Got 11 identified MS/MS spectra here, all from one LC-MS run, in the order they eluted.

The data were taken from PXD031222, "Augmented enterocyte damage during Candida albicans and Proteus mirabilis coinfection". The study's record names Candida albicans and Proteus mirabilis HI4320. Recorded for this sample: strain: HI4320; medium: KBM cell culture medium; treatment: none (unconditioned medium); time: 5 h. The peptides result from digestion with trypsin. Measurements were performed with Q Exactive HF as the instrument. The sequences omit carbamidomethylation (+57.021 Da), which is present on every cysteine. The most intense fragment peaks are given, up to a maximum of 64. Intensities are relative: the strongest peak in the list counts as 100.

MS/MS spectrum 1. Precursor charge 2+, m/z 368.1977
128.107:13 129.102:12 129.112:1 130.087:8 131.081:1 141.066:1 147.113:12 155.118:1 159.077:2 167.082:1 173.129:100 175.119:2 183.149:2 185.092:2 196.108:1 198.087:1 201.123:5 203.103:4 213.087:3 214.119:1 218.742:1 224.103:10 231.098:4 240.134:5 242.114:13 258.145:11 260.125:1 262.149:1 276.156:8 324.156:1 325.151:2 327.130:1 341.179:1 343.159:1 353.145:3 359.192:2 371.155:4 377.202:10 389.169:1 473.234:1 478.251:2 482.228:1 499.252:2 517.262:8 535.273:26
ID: SIGTTEK (confidence 0.99)
Molecular formula: C30H54N8O13
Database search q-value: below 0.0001
Observed mass: 734.381 Da
Peak assignments: y1-H2O at 129.102 | y1-NH3 at 130.087 | GT-CO internal at 131.081 | GT-H2O internal at 141.066 | y1 at 147.113 | GT internal at 159.077 | a2 at 173.129 | TT-H2O internal at 185.092 | b2 at 201.123 | TT internal at 203.103 | TE-H2O internal at 213.087 | TE internal at 231.098 | b3-H2O at 240.134 | GTT-H2O internal at 242.114 | b3 at 258.145 | GTT internal at 260.125 | y2 at 276.156 | b4-H2O at 341.179 | b4 at 359.192 | y3 at 377.202 | GTTE internal at 389.169 | y4 at 478.251 | y5-H2O at 517.262 | y5 at 535.273

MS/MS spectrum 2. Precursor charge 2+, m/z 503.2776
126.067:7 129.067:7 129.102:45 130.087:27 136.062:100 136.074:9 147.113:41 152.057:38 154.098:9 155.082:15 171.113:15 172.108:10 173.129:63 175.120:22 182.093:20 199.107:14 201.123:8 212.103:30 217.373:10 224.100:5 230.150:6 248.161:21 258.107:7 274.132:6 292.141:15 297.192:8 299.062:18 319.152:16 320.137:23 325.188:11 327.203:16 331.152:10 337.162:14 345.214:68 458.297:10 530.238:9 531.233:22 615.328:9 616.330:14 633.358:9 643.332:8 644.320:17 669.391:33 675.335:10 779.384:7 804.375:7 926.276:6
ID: QAHPNIPTK (confidence 0.99)
Molecular formula: C44H72N14O13
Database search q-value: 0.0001
Observed mass: 1004.541 Da
Peak assignments: y1-H2O at 129.102 | y1-NH3 at 130.087 | y1 at 147.113 | PT-CO internal at 171.113 | a2 at 172.108 | b2-H2O at 182.093 | PT internal at 199.107 | PN internal at 212.103 | y2-H2O at 230.150 | y2 at 248.161 | b3-H2O at 319.152 | b3-NH3 at 320.137 | PNI internal at 325.188 | y3-H2O at 327.203 | b3 at 337.162 | y3 at 345.214 | y4 at 458.297 | b5-NH3 at 531.233 | b6-H2O at 643.332 | b6-NH3 at 644.320 | y6 at 669.391

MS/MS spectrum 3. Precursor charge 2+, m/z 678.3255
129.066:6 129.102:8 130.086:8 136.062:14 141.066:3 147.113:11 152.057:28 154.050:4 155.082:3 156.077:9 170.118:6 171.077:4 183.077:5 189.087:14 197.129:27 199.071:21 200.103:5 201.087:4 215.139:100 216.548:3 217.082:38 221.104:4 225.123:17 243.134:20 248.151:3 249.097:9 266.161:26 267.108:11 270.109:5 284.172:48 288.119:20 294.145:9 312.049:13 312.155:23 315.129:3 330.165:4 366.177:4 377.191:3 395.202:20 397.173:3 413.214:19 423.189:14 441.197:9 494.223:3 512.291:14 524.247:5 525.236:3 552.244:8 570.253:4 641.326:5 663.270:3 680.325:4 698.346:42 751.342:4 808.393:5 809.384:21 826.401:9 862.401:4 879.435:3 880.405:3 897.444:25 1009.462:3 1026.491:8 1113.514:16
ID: ELSEAQGEVEHK (confidence 0.99)
Molecular formula: C56H90N16O23
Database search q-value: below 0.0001
Observed mass: 1354.636 Da
Peak assignments: y1-H2O at 129.102 | y1-NH3 at 130.086 | y1 at 147.113 | EA-H2O internal at 183.077 | SE-CO internal at 189.087 | SE-H2O internal at 199.071 | AQ internal at 200.103 | EA internal at 201.087 | a2 at 215.139 | SE internal at 217.082 | b2-H2O at 225.123 | b2 at 243.134 | EH-H2O internal at 249.097 | y2-H2O at 266.161 | EH internal at 267.108 | SEA-H2O internal at 270.109 | y2 at 284.172 | SEA internal at 288.119 | b3-H2O at 312.155 | QGE internal at 315.129 | b3 at 330.165 | VEH internal at 366.177 | y3-H2O at 395.202 | y3 at 413.214 | b4-H2O at 441.197 | y5 at 641.326 | y6 at 698.346 | y7-H2O at 808.393 | y7-NH3 at 809.384 | y7 at 826.401 | y8-H2O at 879.435 | y8-NH3 at 880.405 | y8 at 897.444 | y9-NH3 at 1009.462 | y9 at 1026.491 | y10 at 1113.514

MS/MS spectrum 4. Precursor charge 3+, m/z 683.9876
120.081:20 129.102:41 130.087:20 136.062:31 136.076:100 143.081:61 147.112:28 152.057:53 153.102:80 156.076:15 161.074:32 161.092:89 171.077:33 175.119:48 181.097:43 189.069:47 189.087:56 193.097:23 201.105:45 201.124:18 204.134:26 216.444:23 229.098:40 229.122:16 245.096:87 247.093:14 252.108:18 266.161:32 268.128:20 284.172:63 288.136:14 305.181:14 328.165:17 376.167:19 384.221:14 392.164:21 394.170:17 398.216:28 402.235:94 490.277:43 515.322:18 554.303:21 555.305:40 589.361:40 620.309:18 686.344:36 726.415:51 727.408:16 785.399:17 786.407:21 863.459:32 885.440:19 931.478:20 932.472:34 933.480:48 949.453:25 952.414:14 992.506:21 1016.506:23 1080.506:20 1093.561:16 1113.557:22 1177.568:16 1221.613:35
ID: TSTGYSTMGATEHHVALMR (confidence 0.90)
Molecular formula: C85H136N26O29S2
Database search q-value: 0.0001
Observed mass: 2048.941 Da
Peak assignments: imm(Y) at 136.076 | a2 at 161.092 | b2-H2O at 171.077 | y1 at 175.119 | b2 at 189.087 | y4 at 490.277 | y6 at 726.415 | y7 at 863.459 | y8 at 992.506 | y9 at 1093.561 | y11 at 1221.613

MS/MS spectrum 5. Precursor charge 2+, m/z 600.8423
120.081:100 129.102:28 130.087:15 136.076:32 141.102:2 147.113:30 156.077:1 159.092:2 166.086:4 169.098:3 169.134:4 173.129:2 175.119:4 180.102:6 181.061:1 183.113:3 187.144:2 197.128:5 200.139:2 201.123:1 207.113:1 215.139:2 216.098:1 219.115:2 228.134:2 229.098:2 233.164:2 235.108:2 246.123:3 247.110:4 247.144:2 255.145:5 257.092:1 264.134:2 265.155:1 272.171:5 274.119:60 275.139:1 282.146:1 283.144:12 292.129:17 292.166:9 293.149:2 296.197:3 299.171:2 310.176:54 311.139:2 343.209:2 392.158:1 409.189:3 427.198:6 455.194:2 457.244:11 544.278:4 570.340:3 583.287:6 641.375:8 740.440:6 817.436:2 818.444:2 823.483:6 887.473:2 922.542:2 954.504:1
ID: LTVM[Oxidation]VANLAPR (confidence 0.90)
Molecular formula: C52H93N15O15S
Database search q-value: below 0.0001
Observed mass: 1199.670 Da
Peak assignments: y1 at 175.119 | a2 at 187.144 | b2-H2O at 197.128 | b2 at 215.139 | y2-NH3 at 255.145 | y2 at 272.171 | b3-H2O at 296.197 | y3 at 343.209 | y5 at 570.340 | y6 at 641.375 | y7 at 740.440 | y8-CH4SO at 823.483 | y8 at 887.473 | y9-CH4SO at 922.542

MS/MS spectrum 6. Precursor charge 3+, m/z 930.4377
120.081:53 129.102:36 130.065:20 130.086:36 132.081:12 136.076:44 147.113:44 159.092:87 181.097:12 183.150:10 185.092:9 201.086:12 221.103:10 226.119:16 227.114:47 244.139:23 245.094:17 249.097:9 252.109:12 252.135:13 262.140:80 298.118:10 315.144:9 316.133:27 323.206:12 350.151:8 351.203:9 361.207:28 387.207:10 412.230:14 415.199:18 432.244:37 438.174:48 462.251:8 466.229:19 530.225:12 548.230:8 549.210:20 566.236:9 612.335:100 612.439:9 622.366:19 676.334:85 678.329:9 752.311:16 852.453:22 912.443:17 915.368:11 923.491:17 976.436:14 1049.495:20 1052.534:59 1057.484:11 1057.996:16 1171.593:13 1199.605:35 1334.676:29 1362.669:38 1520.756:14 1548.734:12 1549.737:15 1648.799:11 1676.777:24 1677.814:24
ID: SRPAPITEAEFYWQHNADPM[Oxidation]AVDK (confidence 0.99)
Molecular formula: C124H181N33O39S
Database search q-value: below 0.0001
Observed mass: 2788.291 Da
Peak assignments: imm(F) at 120.081 | y1-H2O at 129.102 | y1-NH3 at 130.086 | imm(Y) at 136.076 | y1 at 147.113 | imm(W) at 159.092 | EA internal at 201.086 | b2-NH3 at 227.114 | b2 at 244.139 | PM[Oxidation] internal at 245.094 | HN internal at 252.109 | y2 at 262.140 | WQ internal at 315.144 | PM[Oxidation]A internal at 316.133 | YW internal at 350.151 | y3 at 361.207 | b4 at 412.230 | PM[Oxidation]AV internal at 415.199 | y4 at 432.244 | HNAD internal at 438.174 | b9 2+ at 462.251 | PM[Oxidation]AVD internal at 530.225 | y6-CH4SO at 612.335 | b6 at 622.366 | y6 at 676.334 | b8 at 852.453 | y9-CH4SO at 912.443 | b9 at 923.491 | y9 at 976.436 | y10-CH4SO at 1049.495 | b10 at 1052.534 | b18 2+ at 1057.484 | b11 at 1199.605 | a12 at 1334.676 | b12 at 1362.669 | a13 at 1520.756 | b13 at 1548.734 | b13 isotope at 1549.737

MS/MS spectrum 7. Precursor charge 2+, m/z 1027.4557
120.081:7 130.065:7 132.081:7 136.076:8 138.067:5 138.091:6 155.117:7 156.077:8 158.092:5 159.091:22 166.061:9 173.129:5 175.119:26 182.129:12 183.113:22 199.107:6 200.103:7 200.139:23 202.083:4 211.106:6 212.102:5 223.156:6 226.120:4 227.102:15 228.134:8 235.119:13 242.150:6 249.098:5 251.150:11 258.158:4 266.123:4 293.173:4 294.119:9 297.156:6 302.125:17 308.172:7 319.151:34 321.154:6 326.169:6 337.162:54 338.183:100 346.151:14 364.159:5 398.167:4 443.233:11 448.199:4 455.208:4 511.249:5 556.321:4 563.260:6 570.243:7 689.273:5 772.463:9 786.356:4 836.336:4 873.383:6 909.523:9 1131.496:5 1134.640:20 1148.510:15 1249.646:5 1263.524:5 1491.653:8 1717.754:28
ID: AQHPEVEDQFSWFDYR (confidence 0.99)
Molecular formula: C94H124N24O29
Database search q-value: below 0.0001
Observed mass: 2052.897 Da
Peak assignments: imm(F) at 120.081 | imm(Y) at 136.076 | y1-NH3 at 158.092 | imm(W) at 159.091 | y1 at 175.119 | PE-CO internal at 199.107 | b2 at 200.103 | PE internal at 227.102 | HP internal at 235.119 | QH internal at 266.123 | b3-H2O at 319.151 | y2-NH3 at 321.154 | PEV internal at 326.169 | b3 at 337.162 | y2 at 338.183 | HPE-H2O internal at 346.151 | HPE internal at 364.159 | b5 at 563.260 | PEVED internal at 570.243 | y5 at 786.356 | y6 at 873.383 | y8-NH3 at 1131.496 | y8 at 1148.510 | y11 at 1491.653 | y13 at 1717.754

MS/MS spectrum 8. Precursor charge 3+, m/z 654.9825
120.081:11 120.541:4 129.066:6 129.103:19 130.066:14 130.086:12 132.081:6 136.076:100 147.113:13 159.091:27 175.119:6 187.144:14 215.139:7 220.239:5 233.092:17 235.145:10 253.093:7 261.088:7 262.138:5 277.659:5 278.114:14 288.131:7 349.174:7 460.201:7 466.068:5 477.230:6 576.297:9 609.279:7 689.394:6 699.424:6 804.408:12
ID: YNTWTLGWHDIVQSDK (confidence 0.99)
Molecular formula: C90H127N23O27
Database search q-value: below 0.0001
Observed mass: 1961.926 Da
Peak assignments: y1-H2O at 129.103 | y1-NH3 at 130.086 | imm(Y) at 136.076 | y1 at 147.113 | imm(W) at 159.091 | TL-CO internal at 187.144 | TL internal at 215.139 | HD internal at 253.093 | b2-NH3 at 261.088 | y2 at 262.138 | b2 at 278.114 | y3 at 349.174 | y4-NH3 at 460.201 | y4 at 477.230 | y5 at 576.297 | y7 at 804.408

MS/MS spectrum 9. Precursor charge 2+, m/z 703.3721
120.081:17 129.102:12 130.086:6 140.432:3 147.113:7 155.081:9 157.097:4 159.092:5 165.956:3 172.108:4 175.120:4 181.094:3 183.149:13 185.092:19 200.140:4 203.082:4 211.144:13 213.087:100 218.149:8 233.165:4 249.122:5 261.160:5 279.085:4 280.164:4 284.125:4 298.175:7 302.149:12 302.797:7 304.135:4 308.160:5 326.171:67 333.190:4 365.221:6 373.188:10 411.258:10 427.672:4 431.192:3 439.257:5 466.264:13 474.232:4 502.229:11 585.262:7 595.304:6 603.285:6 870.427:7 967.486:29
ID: LPDLPGFAETFAK (confidence 0.99)
Molecular formula: C67H100N14O19
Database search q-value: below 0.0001
Observed mass: 1404.730 Da
Peak assignments: imm(F) at 120.081 | y1-H2O at 129.102 | y1-NH3 at 130.086 | y1 at 147.113 | PG internal at 155.081 | a2 at 183.149 | PD-CO internal at 185.092 | y2-H2O at 200.140 | b2 at 211.144 | PD internal at 213.087 | y2 at 218.149 | TF internal at 249.122 | a3 at 298.175 | PGF internal at 302.149 | b3-H2O at 308.160 | b3 at 326.171 | y3 at 365.221 | PGFA internal at 373.188 | a4 at 411.258 | b4 at 439.257 | y4 at 466.264 | PGFAE internal at 502.229 | y5 at 595.304 | y8 at 870.427 | y9 at 967.486

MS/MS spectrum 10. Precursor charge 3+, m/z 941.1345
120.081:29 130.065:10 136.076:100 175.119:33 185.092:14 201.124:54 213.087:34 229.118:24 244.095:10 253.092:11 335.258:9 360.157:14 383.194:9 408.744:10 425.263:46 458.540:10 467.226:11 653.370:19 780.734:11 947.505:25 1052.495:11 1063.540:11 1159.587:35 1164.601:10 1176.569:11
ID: DLENITIHDLYATYPDFFIDIHR (confidence 0.90)
Molecular formula: C131H189N31O39
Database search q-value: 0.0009
Observed mass: 2820.382 Da
Peak assignments: imm(F) at 120.081 | imm(Y) at 136.076 | y1 at 175.119 | PD-CO internal at 185.092 | a2 at 201.124 | PD internal at 213.087 | b2 at 229.118 | EN internal at 244.095 | HD internal at 253.092 | PDF internal at 360.157 | y3 at 425.263 | TIHD internal at 467.226 | y5 at 653.370 | y7 at 947.505 | y9 at 1159.587 | b10 at 1164.601

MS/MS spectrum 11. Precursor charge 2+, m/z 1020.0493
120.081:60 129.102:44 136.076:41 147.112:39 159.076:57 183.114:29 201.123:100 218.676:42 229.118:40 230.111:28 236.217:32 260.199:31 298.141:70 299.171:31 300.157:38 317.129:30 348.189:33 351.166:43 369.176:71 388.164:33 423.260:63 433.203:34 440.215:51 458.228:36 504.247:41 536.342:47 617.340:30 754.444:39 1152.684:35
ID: EVSAAMNAILADVFALYLK (confidence 0.90)
Molecular formula: C94H151N21O27S
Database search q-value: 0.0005
Observed mass: 2038.084 Da
Peak assignments: imm(F) at 120.081 | y1-H2O at 129.102 | imm(Y) at 136.076 | y1 at 147.112 | SA internal at 159.076 | a2 at 201.123 | b2 at 229.118 | SAA internal at 230.111 | y2 at 260.199 | b3-H2O at 298.141 | NAI internal at 299.171 | LAD internal at 300.157 | AMN internal at 317.129 | ALY internal at 348.189 | b4-H2O at 369.176 | AAMN internal at 388.164 | y3 at 423.260 | b5-H2O at 440.215 | b5 at 458.228 | y4 at 536.342 | y6 at 754.444 | y10 at 1152.684